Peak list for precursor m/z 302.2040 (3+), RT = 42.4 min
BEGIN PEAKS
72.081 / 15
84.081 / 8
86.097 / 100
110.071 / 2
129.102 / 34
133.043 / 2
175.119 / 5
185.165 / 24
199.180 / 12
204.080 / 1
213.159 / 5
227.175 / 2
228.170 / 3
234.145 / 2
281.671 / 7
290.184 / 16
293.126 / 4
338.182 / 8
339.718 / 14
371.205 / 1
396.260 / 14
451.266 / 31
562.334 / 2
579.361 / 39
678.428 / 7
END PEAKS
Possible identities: {"LLVKLYR": 0.99}
Calculated mass: 903.5906 Da
Mass error: -0.4 ppm
Share of listed intensity explained: 87%
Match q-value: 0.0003
Precursor neutral mass: 903.590 Da
Stretches of unproven order: none
Ion assignments:
86.097	immonium L/I
579.361	y4
451.266	y3
185.165	int. LV-CO
290.184	y4++
72.081	immonium V
396.260	y6++
339.718	y5++
199.180	a2
338.182	y2
84.081	immonium K-NH3
281.671	y4-NH3++
678.428	y5
213.159	int. LV
175.119	y1
228.170	int. VK
227.175	b2
562.334	y4-NH3

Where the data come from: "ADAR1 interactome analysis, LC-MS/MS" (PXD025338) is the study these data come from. The sample was obtained from Homo sapiens. Sample conditions: strain: HEK-293T; material: cells. The proteins were cleaved with trypsin. Instrument = Q Exactive; fragmentation = HCD.